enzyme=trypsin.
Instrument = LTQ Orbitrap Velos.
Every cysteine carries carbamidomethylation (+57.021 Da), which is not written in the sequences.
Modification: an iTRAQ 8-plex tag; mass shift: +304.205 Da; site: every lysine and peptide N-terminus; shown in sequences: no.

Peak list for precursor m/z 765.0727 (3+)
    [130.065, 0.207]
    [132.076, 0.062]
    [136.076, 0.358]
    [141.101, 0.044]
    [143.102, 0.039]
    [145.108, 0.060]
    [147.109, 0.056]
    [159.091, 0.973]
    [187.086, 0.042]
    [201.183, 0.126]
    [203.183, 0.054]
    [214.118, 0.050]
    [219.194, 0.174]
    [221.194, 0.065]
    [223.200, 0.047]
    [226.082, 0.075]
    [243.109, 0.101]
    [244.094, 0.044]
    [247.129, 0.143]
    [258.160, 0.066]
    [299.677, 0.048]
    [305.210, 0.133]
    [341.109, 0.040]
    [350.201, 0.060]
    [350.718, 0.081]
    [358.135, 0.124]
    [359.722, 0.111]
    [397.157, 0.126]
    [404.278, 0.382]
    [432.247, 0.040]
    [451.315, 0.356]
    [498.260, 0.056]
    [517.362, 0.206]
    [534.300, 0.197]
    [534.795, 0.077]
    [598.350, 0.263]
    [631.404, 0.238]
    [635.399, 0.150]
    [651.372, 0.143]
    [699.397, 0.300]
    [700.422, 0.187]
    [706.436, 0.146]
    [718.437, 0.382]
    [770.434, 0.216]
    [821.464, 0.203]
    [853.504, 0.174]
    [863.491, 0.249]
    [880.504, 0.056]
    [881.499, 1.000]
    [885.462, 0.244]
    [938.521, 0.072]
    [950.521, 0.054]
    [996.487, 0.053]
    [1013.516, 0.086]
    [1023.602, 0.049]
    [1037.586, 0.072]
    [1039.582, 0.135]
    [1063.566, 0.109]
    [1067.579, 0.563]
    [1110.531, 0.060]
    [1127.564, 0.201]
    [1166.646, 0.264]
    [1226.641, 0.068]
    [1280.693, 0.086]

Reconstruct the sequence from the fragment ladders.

For precursor m/z 765.0727 and charge 3+: neutral mass 2292.196 Da.

y ions: C-terminus first, starting mass water plus a proton (19.018):
y1 451.315: +432.297 = K(+304.21)
y2 598.350: +147.035 = M(+15.99)
y3 699.397: +101.047 = T
y4 770.434: +71.037 = A
y5 885.462: +115.028 = D
y6 1013.516: +128.054 = Q
y7 1127.564: +114.048 = N
y8 1226.641: +99.077 = V
Subtract the last y ion from the whole peptide (MH+): 1066.56 = an unread stretch

Reading the b ions from the N-terminus, with a proton (1.007) as the start:
b1 404.278: +403.271 = V with the terminal +304.21
b2 517.362: +113.084 = L/I
b3 631.404: +114.042 = N
b4 718.437: +87.033 = S
b5 881.499: +163.062 = Y
b6 1067.579: +186.080 = W
b7 1166.646: +99.067 = V
b8 1280.693: +114.047 = N

The matching sequence is VLNSYWVNQDATM(+15.99)K, which has a calculated mass of 2292.203 Da. The steps do not tell L from I, so the letters chosen there are not shown by the ladders.

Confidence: 99%
Ion assignments: imm(Y) 136.08 | imm(W) 159.09 | int VN 214.12 | int NQ 243.11 | y2++ 299.68 | tag ion 305.21 | y3++ 350.20 | int NQD 358.14 | b1 404.28 | y1 451.32 | y6-H2O++ 498.26 | b2 517.36 | y2 598.35 | b3 631.40 | y3-CH4SO 635.40 | y3 699.40 | b4-H2O 700.42 | y4-CH4SO 706.44 | b4 718.44 | y4 770.43 | y5-CH4SO 821.46 | a5 853.50 | b5-H2O 863.49 | b5 881.50 | y5 885.46 | y6-NH3 996.49 | y6 1013.52 | a6 1039.58 | y7-CH4SO 1063.57 | b6 1067.58 | y7-NH3 1110.53 | y7 1127.56 | b7 1166.65 | y8 1226.64 | b8 1280.69